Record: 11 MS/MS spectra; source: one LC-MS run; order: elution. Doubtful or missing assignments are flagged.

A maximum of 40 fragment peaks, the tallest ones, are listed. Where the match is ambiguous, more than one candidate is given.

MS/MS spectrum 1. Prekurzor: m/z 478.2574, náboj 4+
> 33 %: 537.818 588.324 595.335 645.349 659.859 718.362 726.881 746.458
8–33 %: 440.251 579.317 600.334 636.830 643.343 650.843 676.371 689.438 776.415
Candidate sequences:
#1 AVSTVYNGEDKPGFLK[+57.0215]K, 20%
#2 AVSTVYNGEDK[+57.0215]PGFLKK, 15%
Peak labels, taking the likeliest candidate:
ion	m/z
b(5)-H2O	440.251
y(10)-H2O++	579.317
y(10)++	588.324
y(11)-NH3++	636.830
y(11)++	645.349
y(12)-NH3++	718.362
y(12)++	726.881
y(6)	746.458
y(13)++	776.415

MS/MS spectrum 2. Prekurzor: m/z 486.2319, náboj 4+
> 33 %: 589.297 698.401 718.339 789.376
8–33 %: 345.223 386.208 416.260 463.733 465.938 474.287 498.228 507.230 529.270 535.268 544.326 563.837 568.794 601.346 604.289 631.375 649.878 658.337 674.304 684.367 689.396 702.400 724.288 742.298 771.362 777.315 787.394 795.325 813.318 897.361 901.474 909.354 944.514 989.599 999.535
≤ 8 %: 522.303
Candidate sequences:
#1 LSEKEAEAASLAEDAQQK and an aluminium ion in place of three protons (+23.958 Da), position not fixed by the fragments, 40%
Peak labels:
ion	m/z
y(3)-NH3	386.208
y(9)-H2O++	498.228
y(9)++	507.230
y(5)	589.297
b(6)	658.337
y(6)-H2O	724.288
y(6)	742.298
b(7)	787.394
y(7)-H2O	795.325
y(7)	813.318

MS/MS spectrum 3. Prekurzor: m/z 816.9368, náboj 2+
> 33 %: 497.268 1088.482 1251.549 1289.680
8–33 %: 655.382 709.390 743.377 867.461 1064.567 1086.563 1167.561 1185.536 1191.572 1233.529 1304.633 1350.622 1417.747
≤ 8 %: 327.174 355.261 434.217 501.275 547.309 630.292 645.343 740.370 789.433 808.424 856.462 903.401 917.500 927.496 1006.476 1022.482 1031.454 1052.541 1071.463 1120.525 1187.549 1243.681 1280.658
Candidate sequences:
#1 TNKPQFQEIIAS[+27.9949]TK, 55%
#2 TNKPQFQEIIAST[+27.9949]K, 25%
Peak labels, taking the likeliest candidate:
ion	m/z
y(5)	547.309
int(PQFQE)	630.292
y(11)++	645.343
y(12)++	709.390
int(PQFQEI)	743.377
y(7)	789.433
parent-NH3++	808.424
y(8)	917.500
y(9)	1064.567
b(9)	1086.563
y(11)	1289.680

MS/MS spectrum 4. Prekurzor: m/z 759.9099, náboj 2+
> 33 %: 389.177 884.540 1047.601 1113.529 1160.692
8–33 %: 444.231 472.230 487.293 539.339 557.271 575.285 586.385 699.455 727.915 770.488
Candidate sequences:
#1 M[+15.9949]PNIYNALVVK[+27.9949]GR, 75%
#2 MP[+15.9949]NIYNALVVK[+27.9949]GR, 10%
Peak labels, taking the likeliest candidate:
ion	m/z
a(4)	444.231
b(4)	472.230
y(4)	487.293
y(6)	699.455
parent-CH4SO++	727.915
y(7)	770.488
y(8)	884.540
y(9)	1047.601
y(10)	1160.692

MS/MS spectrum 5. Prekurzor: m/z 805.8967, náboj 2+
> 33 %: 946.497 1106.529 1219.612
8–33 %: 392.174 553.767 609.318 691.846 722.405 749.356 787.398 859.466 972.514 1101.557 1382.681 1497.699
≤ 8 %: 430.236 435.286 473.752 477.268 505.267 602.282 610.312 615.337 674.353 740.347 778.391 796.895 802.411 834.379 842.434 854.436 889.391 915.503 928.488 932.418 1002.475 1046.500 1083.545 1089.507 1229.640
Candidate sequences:
#1 IDYLC[+57.0215]SHLC[+57.0215]FLR[+14.0157], 85%
Peak labels:
ion	m/z
y(6)++	430.236
y(7)++	473.752
b(4)	505.267
y(8)++	553.767
y(4)	609.318
y(9)++	610.312
y(10)++	691.846
y(5)	722.405
y(11)-H2O++	740.347
y(11)++	749.356
parent-H2O++	796.895
y(6)-NH3	842.434
y(6)	859.466
b(7)	889.391
y(7)-H2O	928.488
y(7)	946.497
b(8)	1002.475
y(8)-NH3	1089.507
y(8)	1106.529
y(9)	1219.612
y(10)	1382.681
y(11)	1497.699

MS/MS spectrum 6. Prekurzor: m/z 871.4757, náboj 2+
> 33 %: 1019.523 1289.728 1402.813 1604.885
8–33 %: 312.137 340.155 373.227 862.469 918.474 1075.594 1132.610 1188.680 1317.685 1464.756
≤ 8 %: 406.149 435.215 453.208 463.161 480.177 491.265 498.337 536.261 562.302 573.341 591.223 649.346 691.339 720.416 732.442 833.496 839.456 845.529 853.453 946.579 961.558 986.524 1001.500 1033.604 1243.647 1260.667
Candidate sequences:
#1 HW[+15.9949]ITINQLFTVPTR, 75%
Peak labels:
ion	m/z
y(3)	373.227
b(3)-H2O	435.215
b(4)-H2O	536.261
y(5)	573.341
b(5)-H2O	649.346
y(6)	720.416
y(7)	833.496
parent-H2O++	862.469
y(8)	961.558
y(9)	1075.594
y(10)	1188.680
y(11)	1289.728
y(12)	1402.813
y(13)	1604.885

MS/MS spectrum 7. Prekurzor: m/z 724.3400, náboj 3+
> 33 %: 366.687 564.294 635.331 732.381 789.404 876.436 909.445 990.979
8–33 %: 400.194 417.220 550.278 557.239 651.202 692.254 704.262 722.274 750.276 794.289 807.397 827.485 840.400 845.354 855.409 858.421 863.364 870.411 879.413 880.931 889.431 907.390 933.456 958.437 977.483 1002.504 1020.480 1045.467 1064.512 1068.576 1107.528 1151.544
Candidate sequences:
#1 TSYGFDVLLSSTSGPAFNAGR with an aluminium ion in place of three protons (+23.958 Da); the site is not settled, 90%
Peak labels:
ion	m/z
y(7)++	366.687
y(4)-NH3	400.194
y(4)	417.220
y(5)	564.294
y(6)	635.331
y(7)	732.381
y(8)	789.404
b(7)	794.289
y(9)-H2O	858.421
y(9)	876.436
b(8)	907.390
y(10)	977.483
b(9)	1020.480
y(11)	1064.512
y(12)	1151.544

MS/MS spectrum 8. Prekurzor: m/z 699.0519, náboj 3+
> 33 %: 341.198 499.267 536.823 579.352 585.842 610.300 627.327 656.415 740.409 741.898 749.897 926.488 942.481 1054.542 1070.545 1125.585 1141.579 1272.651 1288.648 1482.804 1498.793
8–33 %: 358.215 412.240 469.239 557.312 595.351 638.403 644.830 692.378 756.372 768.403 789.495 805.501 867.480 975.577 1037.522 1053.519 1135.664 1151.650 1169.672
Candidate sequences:
#1 QILIEPIFAQW[+15.9949]IQSAHGK, 70%
Peak labels:
ion	m/z
y(3)	341.198
int(PIF)	358.215
y(4)	412.240
y(5)	499.267
int(PIFAQ)	557.312
b(5)-H2O	579.352
y(6)-NH3	610.300
y(6)	627.327
y(11)++	644.830
y(7)	740.409
y(13)++	749.897
b(7)-H2O	789.495
y(8)	942.481
y(9)-NH3	1053.519
y(9)	1070.545
b(10)-H2O	1135.664
y(10)	1141.579
y(11)	1288.648
y(13)	1498.793

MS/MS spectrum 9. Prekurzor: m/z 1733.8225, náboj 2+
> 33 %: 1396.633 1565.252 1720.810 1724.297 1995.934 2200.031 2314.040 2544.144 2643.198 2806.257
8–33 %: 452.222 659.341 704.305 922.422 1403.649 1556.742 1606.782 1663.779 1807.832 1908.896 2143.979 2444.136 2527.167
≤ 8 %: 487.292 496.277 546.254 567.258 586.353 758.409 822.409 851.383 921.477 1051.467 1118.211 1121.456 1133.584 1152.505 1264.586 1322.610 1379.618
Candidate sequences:
#1 YGDPLIYVTENGFSTSGGPIPFTEAFHDYNR via the M+2 peak, 99%
Peak labels:
ion	m/z
y(3)	452.222
int(PLIY)	487.292
b(5)	546.254
y(4)	567.258
b(6)	659.341
y(5)	704.305
b(7)	822.409
y(6)	851.383
b(8)	921.477
y(7)	922.422
y(8)	1051.467
y(9)	1152.505
b(12)	1322.610
y(11)-NH3	1379.618
y(11)	1396.633
y(25)++	1403.649
b(14)	1556.742
y(28)++	1565.252
y(13)	1606.782
y(14)	1663.779
y(15)	1720.810
parent-NH3++	1724.297
y(16)	1807.832
y(17)	1908.896
y(18)	1995.934
y(20)	2200.031
y(21)	2314.040
y(23)	2544.144
y(24)	2643.198
y(25)	2806.257

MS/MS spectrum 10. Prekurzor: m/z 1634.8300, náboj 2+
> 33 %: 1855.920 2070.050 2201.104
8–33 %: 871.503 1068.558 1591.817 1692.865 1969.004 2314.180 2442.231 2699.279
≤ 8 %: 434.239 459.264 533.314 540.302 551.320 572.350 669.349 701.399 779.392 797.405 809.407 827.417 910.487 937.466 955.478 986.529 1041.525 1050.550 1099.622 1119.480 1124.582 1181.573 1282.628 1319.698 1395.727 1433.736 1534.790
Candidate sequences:
#1 SAPLTVEEQIMTIYTGTNGYLDGLEIGQVR, 99%
Peak labels:
ion	m/z
y(4)	459.264
int(PLTVE)	540.302
b(6)-H2O	551.320
y(5)	572.350
int(PLTVEE)	669.349
y(6)	701.399
b(8)-H2O	809.407
b(8)	827.417
y(8)	871.503
b(9)-H2O	937.466
b(9)	955.478
y(9)	986.529
b(10)-H2O	1050.550
b(10)	1068.558
y(10)	1099.622
b(11)-H2O	1181.573
b(12)-H2O	1282.628
y(12)	1319.698
b(13)-H2O	1395.727
y(13)	1433.736
y(14)	1534.790
y(15)	1591.817
y(16)	1692.865
y(17)	1855.920
y(18)	1969.004
y(19)	2070.050
y(20)	2201.104
y(21)	2314.180
y(22)	2442.231

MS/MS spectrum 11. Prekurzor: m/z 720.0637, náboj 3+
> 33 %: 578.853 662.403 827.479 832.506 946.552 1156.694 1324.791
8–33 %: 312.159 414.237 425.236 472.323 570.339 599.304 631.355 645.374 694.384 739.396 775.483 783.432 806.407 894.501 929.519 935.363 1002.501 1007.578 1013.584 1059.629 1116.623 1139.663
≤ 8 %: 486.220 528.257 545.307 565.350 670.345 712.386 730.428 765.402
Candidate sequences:
#1 FDFPDVLPAPLNGIW[+3.9949]AILR, 40%
Peak labels:
ion	m/z
int(PDV)	312.159
y(4)	472.323
y(10)-NH3++	570.339
y(10)++	578.853
y(5)-NH3	645.374
y(5)	662.403
y(6)	775.483
y(7)	832.506
y(8)-NH3	929.519
y(8)	946.552
b(9)	1002.501
y(9)	1059.629
y(10)-NH3	1139.663
y(10)	1156.694
y(12)	1324.791

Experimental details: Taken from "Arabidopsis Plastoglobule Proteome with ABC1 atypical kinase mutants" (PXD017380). Sample: Arabidopsis thaliana. The study asks how loss of ABC1 atypical kinases changes the protein composition of chloroplast plastoglobules and thylakoids in Arabidopsis. Wild type and null mutants abc1k1, abc1k3 and abc1k6 were grown on soil, and plastoglobule and thylakoid proteins were separated on two gels (biological replicates). Each lane was cut into gel slices and analysed by label-free LC-MS/MS. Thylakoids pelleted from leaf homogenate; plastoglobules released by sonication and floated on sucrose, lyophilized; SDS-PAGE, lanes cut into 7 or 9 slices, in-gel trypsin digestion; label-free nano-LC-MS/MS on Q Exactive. Sample conditions: strain: Col-0; time: 2.5 weeks growth; medium: soil, 16 hour photoperiod. The enzyme used for digestion was trypsin. Spectra from Q Exactive.